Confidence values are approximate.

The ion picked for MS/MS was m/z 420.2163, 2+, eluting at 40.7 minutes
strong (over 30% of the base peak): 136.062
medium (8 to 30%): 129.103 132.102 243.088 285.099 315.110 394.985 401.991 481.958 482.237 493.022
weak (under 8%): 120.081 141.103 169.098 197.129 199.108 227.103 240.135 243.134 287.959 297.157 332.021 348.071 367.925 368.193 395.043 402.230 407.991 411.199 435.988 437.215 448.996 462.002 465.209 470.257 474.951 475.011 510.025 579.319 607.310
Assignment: APAQNPEL
Match probability: 95%
Runners-up: none in contention
Chemical formula: C36H58N10O13; Precursor mass error: -0.5 ppm; Intensity explained: 15%
Fragment matches:
m/z 132.102: y1+
m/z 169.098: b2+
m/z 240.135: b3+
m/z 368.193: b4+
m/z 482.237: b5+
m/z 243.134: y2-H2O+
m/z 465.209: b5-NH3+
m/z 141.103: a2+

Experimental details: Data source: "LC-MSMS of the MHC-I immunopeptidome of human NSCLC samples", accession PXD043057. Organism(s): Homo sapiens. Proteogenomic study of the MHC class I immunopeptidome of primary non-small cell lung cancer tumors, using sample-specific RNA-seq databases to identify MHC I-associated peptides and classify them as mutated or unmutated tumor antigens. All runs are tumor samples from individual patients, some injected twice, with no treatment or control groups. Sample conditions: material: lung tumor tissue; clinical group: non-small cell lung carcinoma; extract: MHC class I immunoprecipitation (W6/32), eluted peptides. Was there a digestion step? No, the peptides were measured without protease treatment. Instrument = orbitrap.